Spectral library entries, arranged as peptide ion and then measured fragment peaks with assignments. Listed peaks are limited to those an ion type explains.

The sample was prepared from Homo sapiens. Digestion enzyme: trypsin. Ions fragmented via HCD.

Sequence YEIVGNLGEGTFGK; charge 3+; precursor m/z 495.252
695.336 1.000 y(7)
509.272 0.590 y(5)
293.113 0.542 b(2)
136.076 0.451 immonium Y
638.315 0.418 y(6)
676.331 0.312 b(6)
406.197 0.306 b(3)
102.056 0.276 immonium E
120.081 0.259 immonium F
204.134 0.226 y(2)
659.302 0.223 b(6)-NH3
351.202 0.220 y(3)
265.118 0.193 a(2)
187.071 0.170 internal GE
129.103 0.153 y(1)-H2O
620.303 0.142 y(6)-H2O
172.072 0.141 internal GN
185.165 0.140 internal IV-CO
505.266 0.109 b(4)
159.077 0.105 internal GT
147.113 0.100 y(1)
491.261 0.099 y(5)-H2O
979.483 0.094 y(10)
808.422 0.082 y(8)
452.250 0.051 y(4)
213.160 0.047 internal IV
271.140 0.042 internal VGN
648.334 0.040 a(6)
130.086 0.035 y(1)-NH3
How sure: 0.99

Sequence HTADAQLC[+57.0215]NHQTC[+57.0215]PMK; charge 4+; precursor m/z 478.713
425.178 1.000 b(4)
644.784 0.933 y(10)++
588.242 0.812 y(9)++
110.072 0.700 immonium H
700.301 0.589 y(11)-NH3++
496.215 0.511 b(5)
624.275 0.453 b(6)
239.114 0.398 b(2)
375.206 0.350 y(3)
147.113 0.324 y(1)
101.072 0.252 immonium Q
129.103 0.245 y(1)-H2O
407.168 0.231 b(4)-H2O
508.226 0.190 y(8)++
130.087 0.186 y(1)-NH3
133.043 0.173 immonium C(cam)
636.288 0.167 y(5)
451.205 0.162 y(7)++
579.729 0.162 y(9)-NH3++
310.151 0.162 b(3)
901.403 0.138 y(7)
764.346 0.130 y(6)
468.221 0.103 a(5)
606.265 0.084 b(6)-H2O
535.237 0.083 y(4)
1015.446 0.075 y(8)
278.154 0.061 y(2)
412.140 0.060 internal C[+57.0215]NH
579.236 0.057 y(9)-H2O++
266.124 0.056 internal HQ
How sure: 0.99

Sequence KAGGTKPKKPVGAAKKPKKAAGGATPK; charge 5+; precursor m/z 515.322
244.165 1.000 y(2)
226.155 0.978 y(2)-H2O
512.116 0.637 precursor-NH3^5 13C
672.368 0.542 y(8)
511.917 0.433 precursor-NH3^5
530.290 0.414 y(6)
768.474 0.399 b(8)
601.328 0.371 y(7)
354.249 0.332 internal KPK
513.308 0.320 y(11)++
512.321 0.287 precursor-NH3^5 13C2
512.517 0.274 precursor-NH3^5 13C3
782.455 0.257 y(9)-H2O
559.675 0.256 y(18)+++
800.462 0.247 y(9)
200.139 0.236 b(2)
1025.607 0.229 y(11)
741.452 0.229 y(16)++ 13C
740.952 0.210 y(16)++
710.444 0.192 b(15)++
543.325 0.185 b(6)
839.516 0.178 y(18)++ 13C
397.220 0.162 b(5)-H2O
839.007 0.157 y(18)++
646.400 0.155 b(14)++
183.113 0.152 b(2)-NH3
400.733 0.140 y(9)++
677.423 0.138 y(21)+++
524.318 0.137 internal PVGAAK
How sure: 0.99